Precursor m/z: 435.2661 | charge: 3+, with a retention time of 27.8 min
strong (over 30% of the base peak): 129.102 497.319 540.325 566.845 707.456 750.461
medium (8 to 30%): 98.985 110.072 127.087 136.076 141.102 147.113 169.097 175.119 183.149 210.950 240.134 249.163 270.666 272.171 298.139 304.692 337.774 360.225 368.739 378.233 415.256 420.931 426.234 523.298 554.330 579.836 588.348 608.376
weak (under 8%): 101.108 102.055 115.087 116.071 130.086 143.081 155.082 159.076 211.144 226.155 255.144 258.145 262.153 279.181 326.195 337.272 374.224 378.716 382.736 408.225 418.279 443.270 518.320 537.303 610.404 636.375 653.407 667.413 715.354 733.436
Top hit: KPAEKPLPK[Carbamyl]PR
Posterior probability: 90%
Modifications: carbamylation on K9; Chemical formula: C59H102N18O15; Matched intensity: 38%; Cleavages seen: 9 of 10; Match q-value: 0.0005; Protein's organism: Homo sapiens; Observed mass: 1302.776 Da
Explained peaks: [(175.119, "y1"), (272.171, "y2"), (443.270, "y3"), (540.325, "y4"), (270.666, "y4²⁺"), (653.407, "y5"), (750.461, "y6"), (588.348, "y10²⁺"), (226.155, "b2"), (426.234, "b4"), (554.330, "b5"), (326.195, "b6²⁺"), (382.736, "b7²⁺"), (255.144, "y2-NH3"), (523.298, "y4-NH3"), (262.153, "y4-NH3²⁺"), (733.436, "y6-NH3"), (579.836, "y10-NH3²⁺"), (279.181, "b3-H2O"), (408.225, "b4-H2O"), (537.303, "b5-NH3"), (374.224, "b7-NH3²⁺"), (101.108, "a1"), (298.139, "int(PAE)"), (636.375, "int(PAEKPL)"), (102.055, "imm. E")]

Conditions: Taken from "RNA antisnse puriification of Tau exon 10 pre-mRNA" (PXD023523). The origin of the sample is Homo sapiens. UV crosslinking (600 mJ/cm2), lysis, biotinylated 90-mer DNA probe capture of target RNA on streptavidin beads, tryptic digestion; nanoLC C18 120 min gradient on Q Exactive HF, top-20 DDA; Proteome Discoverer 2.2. The sample: strain: SH-SY5Y; material: cells; genotype: stably expressing Tau minigene; treatment: GAPDH mRNA probe pull-down (control); extract: RNA antisense purification after UV crosslinking. The peptides come from proteins digested with trypsin. Spectra were recorded on Q Exactive HF using HCD fragmentation.